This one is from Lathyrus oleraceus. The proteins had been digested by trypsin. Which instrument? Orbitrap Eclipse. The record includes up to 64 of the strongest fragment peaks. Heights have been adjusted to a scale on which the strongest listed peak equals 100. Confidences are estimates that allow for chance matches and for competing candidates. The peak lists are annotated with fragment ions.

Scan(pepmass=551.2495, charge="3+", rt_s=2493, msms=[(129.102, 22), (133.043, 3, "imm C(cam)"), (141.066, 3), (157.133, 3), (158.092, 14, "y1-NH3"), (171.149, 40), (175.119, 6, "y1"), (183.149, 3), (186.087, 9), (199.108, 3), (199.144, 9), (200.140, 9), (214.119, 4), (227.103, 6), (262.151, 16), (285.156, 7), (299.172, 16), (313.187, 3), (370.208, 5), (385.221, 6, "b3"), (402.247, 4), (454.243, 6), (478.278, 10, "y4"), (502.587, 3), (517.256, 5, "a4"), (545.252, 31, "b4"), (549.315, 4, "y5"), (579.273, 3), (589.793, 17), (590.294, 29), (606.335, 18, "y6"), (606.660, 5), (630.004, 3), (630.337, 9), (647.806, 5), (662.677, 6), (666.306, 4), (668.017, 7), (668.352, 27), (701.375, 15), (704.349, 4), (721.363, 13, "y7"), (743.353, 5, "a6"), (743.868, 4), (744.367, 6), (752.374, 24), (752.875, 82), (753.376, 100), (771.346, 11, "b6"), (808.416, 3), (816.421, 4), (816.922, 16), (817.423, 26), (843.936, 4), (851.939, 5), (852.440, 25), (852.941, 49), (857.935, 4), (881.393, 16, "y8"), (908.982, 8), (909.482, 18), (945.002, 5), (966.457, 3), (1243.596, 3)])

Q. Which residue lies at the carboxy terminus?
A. Arginine, symbol R.

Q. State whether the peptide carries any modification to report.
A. Yes, carbamidomethylation on C4 and carbamidomethylation on C7.

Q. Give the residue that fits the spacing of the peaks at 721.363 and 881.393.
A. Here the gap is 160.030, a match for cysteine (C) with carbamidomethylation with its residue mass of 160.031.

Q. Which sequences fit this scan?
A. RDIC[Carbamidomethyl]PEC[Carbamidomethyl]DGAGFVR
P(correct): 0.99